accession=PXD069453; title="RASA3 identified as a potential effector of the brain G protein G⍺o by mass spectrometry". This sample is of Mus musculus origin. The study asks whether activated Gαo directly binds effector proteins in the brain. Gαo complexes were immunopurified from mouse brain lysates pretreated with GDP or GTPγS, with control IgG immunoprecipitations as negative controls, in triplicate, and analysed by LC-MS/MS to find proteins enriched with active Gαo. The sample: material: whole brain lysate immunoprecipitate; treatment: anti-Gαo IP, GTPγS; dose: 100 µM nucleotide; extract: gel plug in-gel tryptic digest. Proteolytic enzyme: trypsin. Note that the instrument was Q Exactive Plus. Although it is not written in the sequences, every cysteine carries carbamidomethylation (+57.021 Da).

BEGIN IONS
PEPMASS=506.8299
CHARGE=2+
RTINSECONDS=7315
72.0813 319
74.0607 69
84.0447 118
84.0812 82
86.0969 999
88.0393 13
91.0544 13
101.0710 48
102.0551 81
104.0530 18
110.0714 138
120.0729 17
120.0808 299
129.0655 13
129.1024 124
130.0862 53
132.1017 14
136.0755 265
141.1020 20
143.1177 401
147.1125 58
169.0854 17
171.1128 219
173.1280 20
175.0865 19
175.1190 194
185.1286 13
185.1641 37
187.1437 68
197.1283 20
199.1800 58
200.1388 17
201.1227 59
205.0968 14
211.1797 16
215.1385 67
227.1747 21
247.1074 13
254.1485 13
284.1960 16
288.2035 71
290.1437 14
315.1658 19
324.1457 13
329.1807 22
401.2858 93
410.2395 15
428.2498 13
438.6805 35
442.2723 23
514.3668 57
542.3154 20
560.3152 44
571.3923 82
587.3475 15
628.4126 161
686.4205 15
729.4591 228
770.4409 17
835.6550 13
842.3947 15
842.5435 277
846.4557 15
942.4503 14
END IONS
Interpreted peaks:
72.0813: imm V
74.0607: imm T
86.0969: imm L/I
143.1177: a2
171.1128: b2
175.1190: y1
187.1437: LT-28 internal
197.1283: LT-18 internal
199.1800: IL-28 internal
215.1385: LT internal
227.1747: IL internal
284.1960: b3
288.2035: y2
329.1807: LTN internal
401.2858: y3
428.2498: VLTN internal
514.3668: y4
628.4126: y5
729.4591: y6
842.5435: y7
Possible sequences: {"AVLTNILLR": "near certain"}
Modified residues: none
Formula: C46H85N13O12
Calculated monoisotopic mass: 1011.6441 Da
Matched intensity: 63%
Bonds covered: 7 of 8
Organism: Mus musculus
Order taken from the database: A1-V2